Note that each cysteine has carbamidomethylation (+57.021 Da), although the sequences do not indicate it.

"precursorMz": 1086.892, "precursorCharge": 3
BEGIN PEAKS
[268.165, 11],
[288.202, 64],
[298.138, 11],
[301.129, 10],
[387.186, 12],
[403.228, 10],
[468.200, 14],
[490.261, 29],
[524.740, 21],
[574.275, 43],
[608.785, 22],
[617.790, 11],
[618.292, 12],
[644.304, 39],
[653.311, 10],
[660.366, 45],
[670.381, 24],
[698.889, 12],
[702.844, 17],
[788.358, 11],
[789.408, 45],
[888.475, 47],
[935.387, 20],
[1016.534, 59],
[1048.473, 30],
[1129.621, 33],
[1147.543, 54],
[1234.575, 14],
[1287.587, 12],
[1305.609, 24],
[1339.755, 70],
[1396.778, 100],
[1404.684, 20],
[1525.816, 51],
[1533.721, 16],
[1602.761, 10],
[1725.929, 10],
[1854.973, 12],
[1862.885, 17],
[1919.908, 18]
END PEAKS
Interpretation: HYLSATDM(ox)LVSAVESLEGPLLQVEGLSDLR - 99%
Explained intensity: 97% | Bonds covered: 20 of 29 | Measured neutral mass: 3257.654 Da
Interpreted peaks: y13 = 1396.778 | y12 = 1339.755 | y2 = 288.202 | y9 = 1016.534 | b10 = 1147.543 | y14 = 1525.816 | y8 = 888.475 | y6 = 660.366 | y7 = 789.408 | b10++ = 574.275 | b12-H2O++ = 644.304 | y10 = 1129.621 | b9 = 1048.473 | y4 = 490.261 | y12++ = 670.381 | b12 = 1305.609 | b11-H2O++ = 608.785 | b9++ = 524.740 | b8 = 935.387 | b13 = 1404.684 | b18 = 1919.908 | b13++ = 702.844 | b17 = 1862.885 | b14 = 1533.721 | b11 = 1234.575 | b8++ = 468.200 | int(SAVE) = 387.186 | b11++ isotope = 618.292 | y13++ = 698.889 | y17 = 1854.973 | b7 = 788.358 | b11++ = 617.790 | int(GPL) = 268.165 | b12++ = 653.311 | y3 = 403.228 | y16 = 1725.929 | b2 = 301.129

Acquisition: Species sampled: Homo sapiens. Mass spectrometer: Q Exactive.